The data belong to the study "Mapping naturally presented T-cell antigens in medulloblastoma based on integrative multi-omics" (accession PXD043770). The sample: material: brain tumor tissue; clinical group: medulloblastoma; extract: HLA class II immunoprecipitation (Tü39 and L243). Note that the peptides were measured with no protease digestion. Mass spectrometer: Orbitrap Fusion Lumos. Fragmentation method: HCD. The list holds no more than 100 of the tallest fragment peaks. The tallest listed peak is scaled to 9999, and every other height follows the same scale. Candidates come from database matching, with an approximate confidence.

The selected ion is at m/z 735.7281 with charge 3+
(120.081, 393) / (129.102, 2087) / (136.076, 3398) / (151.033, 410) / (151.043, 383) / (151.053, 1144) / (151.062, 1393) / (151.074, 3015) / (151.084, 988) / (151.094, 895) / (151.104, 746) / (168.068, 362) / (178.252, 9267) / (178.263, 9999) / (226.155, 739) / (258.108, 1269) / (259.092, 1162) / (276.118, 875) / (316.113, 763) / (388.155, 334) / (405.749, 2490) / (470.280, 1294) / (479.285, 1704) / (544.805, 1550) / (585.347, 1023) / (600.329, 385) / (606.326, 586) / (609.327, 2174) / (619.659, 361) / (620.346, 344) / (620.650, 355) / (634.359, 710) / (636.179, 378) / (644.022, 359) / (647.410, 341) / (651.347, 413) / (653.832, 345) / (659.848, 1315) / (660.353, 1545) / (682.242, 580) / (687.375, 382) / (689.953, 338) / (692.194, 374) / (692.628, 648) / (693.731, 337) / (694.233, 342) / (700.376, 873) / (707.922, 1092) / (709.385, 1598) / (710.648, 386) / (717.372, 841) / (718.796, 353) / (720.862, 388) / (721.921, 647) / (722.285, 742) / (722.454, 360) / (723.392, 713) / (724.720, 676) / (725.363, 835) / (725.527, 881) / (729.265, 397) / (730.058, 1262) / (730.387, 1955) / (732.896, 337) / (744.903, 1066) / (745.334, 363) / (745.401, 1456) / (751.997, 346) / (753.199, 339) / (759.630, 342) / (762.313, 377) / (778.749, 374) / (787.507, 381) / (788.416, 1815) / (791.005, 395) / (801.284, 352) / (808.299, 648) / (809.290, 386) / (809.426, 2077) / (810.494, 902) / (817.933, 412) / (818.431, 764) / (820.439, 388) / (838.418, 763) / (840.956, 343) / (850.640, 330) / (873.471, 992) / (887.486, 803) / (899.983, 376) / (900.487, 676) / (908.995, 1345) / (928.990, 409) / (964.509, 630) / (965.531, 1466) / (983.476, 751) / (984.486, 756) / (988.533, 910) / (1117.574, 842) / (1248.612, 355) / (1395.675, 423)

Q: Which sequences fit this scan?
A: VSRKNPKFMETVAEKALQE
Conf.: 0.99

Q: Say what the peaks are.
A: b7(2+) (405.749); b10(2+) (609.327); b14(2+) (809.426); prec-NH3(3+) iso1 (730.387); y7 (788.416); b8(2+) (479.285); b12(2+) (709.385); b9(2+) (544.805); b11(2+) iso1 (660.353); b17(2+) (965.531); b13(2+) iso1 (745.401); b16(2+) (908.995); b11(2+) (659.848); b8-H2O(2+) (470.280); y2-H2O (258.108); prec-NH3(3+) (730.058); y2-NH3 (259.092); b13(2+) (744.903); b5 (585.347); b15(2+) (873.471); y9 (988.533); b7 (810.494); y2 (276.118); b12-H2O(2+) (700.376); y10 (1117.574); y6 (717.372); y8 (887.486); b16-H2O(2+) iso1 (900.487); y12 (1395.675); F immonium (120.081); b16-H2O(2+) (899.983); y11 (1248.612)

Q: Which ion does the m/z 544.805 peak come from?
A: The peak at m/z 544.805 is b9(2+): the first 9 residues (VSRKNPKFM), charge 2+.